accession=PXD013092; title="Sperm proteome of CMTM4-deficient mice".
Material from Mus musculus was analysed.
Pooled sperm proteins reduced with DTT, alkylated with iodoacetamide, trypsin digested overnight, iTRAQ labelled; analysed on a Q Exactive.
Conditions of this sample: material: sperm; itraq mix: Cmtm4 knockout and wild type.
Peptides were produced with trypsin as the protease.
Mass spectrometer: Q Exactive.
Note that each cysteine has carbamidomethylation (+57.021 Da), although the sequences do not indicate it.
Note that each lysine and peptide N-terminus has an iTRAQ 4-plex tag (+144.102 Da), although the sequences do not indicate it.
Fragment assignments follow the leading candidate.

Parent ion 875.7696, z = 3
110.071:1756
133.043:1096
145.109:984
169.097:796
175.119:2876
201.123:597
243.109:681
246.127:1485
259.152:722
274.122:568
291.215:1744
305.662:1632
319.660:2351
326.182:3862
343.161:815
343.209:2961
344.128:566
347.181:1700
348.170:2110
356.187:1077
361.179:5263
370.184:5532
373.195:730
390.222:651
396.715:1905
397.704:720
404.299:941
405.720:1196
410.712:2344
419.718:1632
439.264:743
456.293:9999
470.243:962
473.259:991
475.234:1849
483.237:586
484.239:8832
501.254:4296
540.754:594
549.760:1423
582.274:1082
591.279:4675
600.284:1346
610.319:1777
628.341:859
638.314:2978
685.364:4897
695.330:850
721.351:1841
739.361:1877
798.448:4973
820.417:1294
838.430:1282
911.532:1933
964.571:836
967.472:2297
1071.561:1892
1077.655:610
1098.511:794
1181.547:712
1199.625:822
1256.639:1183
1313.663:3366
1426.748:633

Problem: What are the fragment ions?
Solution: 175.119 y1, 343.209 y3, 456.293 y4, 628.341 y6, 685.364 y7, 798.448 y8, 911.532 y9, 1071.561 y10, 1199.625 y12, 1256.639 y13, 1313.663 y14, 1426.748 y15, 259.152 b1, 373.195 b2, 501.254 b3, 638.314 b4, 319.660 b4²⁺, 739.361 b5, 370.184 b5²⁺, 838.430 b6, 419.718 b6²⁺, 967.472 b7, 484.239 b7²⁺, 1098.511 b8, 549.760 b8²⁺, 600.284 b9²⁺, 326.182 y3-NH3, 439.264 y4-NH3, 721.351 b5-H2O, 361.179 b5-H2O²⁺, 820.417 b6-H2O, 410.712 b6-H2O²⁺, 475.234 b7-H2O²⁺, 540.754 b8-H2O²⁺, 1181.547 b9-H2O, 591.279 b9-H2O²⁺, 473.259 a3, 610.319 a4, 169.097 int PA, 201.123 int TV, 243.109 int NQ, 246.127 int CI-CO, 274.122 int CI, 343.161 int IGGD, 110.071 immonium H, 133.043 immonium C(cam), 145.109 tag ion

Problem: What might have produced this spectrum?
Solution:
- NNQHTVEMTLGGGACIIGGDLPAR: very high, 99%

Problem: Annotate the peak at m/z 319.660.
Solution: m/z 319.660 is due to b4²⁺, that is, the first 4 residues (NNQH), charge 2+.

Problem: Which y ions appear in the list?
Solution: y1, y3, y4, y6, y7, y8, y9, y10, y12, y13, y14 and y15.

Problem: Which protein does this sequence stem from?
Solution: Carbonic anhydrase 4 (Ca4, Q64444), residues 84 to 107 (other genes whose proteins hold it: 1).